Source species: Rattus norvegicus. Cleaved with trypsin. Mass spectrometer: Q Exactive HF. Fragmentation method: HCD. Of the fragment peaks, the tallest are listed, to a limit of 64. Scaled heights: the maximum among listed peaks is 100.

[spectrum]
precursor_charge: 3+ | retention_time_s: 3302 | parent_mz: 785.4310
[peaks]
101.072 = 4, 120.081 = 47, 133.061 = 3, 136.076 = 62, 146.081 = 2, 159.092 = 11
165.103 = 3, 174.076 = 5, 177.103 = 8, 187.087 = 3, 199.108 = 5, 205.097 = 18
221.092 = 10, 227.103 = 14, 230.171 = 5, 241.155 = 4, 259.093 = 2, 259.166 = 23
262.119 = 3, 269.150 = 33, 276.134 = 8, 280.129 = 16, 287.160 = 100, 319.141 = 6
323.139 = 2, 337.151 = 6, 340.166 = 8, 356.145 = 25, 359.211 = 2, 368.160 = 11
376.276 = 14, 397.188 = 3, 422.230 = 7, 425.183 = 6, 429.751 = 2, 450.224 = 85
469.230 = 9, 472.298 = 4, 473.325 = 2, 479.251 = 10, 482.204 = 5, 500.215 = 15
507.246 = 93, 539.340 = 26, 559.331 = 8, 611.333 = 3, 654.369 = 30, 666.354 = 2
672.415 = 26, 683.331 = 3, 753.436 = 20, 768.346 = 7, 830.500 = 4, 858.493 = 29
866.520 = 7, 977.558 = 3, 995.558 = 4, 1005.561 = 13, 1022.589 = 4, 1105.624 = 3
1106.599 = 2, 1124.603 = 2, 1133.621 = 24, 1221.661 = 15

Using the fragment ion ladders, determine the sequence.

The precursor is at m/z 785.4310, its charge is 3+, and its neutral mass is 2353.271 Da.

Stepping through the y ions from the C-terminus, beginning from water plus a proton (19.018):
y1 376.276: +357.258 = K(+229.16)
y2 539.340: +163.064 = Y
y3 654.369: +115.029 = D
y4 753.436: +99.067 = V
y5 866.520: +113.084 = L/I
y6 995.558: +129.038 = E
y7 1124.603: +129.045 = E
y8 1221.661: +97.058 = P
Taking the last y ion from MH+ leaves 1132.62 = residues left unassigned

b ions in order from the N-terminus, measured from a proton (1.007):
b1 359.211: +358.204 = E with the terminal +229.16
b2 472.298: +113.087 = L/I
b3 559.331: +87.033 = S
b4 672.415: +113.084 = L/I
b5 858.493: +186.078 = W
b6 1005.561: +147.068 = F
b7 1133.621: +128.060 = Q

It matches [+229.1629]-EISLWFQPEELVDYK[+229.1629], which is 2353.261 Da by calculation. Caveat: nothing in these steps tells L from I.

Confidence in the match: confident
Interpreted peaks:
imm. Q 101.072
imm. F 120.081
imm. Y 136.076
imm. W 159.092
cleaved tag 230.171
int(PEE) 356.145
b1 359.211
y1 376.276
int(PEEL) 469.230
b2 472.298
y2 539.340
b3 559.331
y8(2+) 611.333
y3 654.369
y9-H2O(2+) 666.354
b4 672.415
int(PEELVD) 683.331
y4 753.436
a5 830.500
b5 858.493
y5 866.520
y6-H2O 977.558
y6 995.558
b6 1005.561
a7 1105.624
y7-H2O 1106.599
y7 1124.603
b7 1133.621
y8 1221.661